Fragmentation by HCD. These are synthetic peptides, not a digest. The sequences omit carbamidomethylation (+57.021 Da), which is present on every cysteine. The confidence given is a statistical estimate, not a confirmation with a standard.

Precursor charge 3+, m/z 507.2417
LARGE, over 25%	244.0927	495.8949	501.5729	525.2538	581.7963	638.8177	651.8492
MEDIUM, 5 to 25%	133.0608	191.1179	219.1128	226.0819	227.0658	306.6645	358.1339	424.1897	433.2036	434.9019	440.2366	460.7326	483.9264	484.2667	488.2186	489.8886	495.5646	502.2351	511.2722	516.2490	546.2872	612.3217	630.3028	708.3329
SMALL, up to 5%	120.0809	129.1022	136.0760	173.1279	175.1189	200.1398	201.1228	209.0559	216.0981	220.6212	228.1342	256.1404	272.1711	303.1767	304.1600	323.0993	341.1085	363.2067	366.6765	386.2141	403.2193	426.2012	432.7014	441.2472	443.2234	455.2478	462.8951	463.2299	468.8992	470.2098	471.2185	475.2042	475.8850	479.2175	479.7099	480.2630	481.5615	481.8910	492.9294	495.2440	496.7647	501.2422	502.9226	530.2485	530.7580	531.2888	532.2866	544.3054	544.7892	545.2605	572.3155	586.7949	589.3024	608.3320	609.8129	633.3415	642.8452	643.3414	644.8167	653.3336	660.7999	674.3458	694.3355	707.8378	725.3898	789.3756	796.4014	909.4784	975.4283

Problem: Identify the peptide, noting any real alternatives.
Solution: {"DQNIEDQYKNPR": 0.99}

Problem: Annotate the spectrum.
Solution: [(638.8177, "y10(2+)"), (525.2538, "y8(2+)"), (244.0927, "b2"), (581.7963, "y9(2+)"), (460.7326, "y7(2+)"), (227.0658, "b2-NH3"), (358.1339, "b3"), (516.2490, "y8-H2O(2+)"), (630.3028, "y10-NH3(2+)"), (226.0819, "b2-H2O"), (471.2185, "b4"), (501.2422, "p-H2O(3+)"), (216.0981, "a2"), (468.8992, "y11(3+)"), (694.3355, "y11-NH3(2+)"), (403.2193, "y6(2+)"), (386.2141, "y3"), (272.1711, "y2"), (341.1085, "b3-NH3"), (443.2234, "a4"), (200.1398, "internal-NI-CO"), (175.1189, "y1"), (136.0760, "imm(Y)"), (228.1342, "internal-NI")]
Likely also present: AFSQKAYLTAHQR/3 at m/z 507.60, with b2 219.1128, y2 303.1767, y3 440.2366, y4 511.2722, y5 612.3217, b7 796.4014, b8 909.4784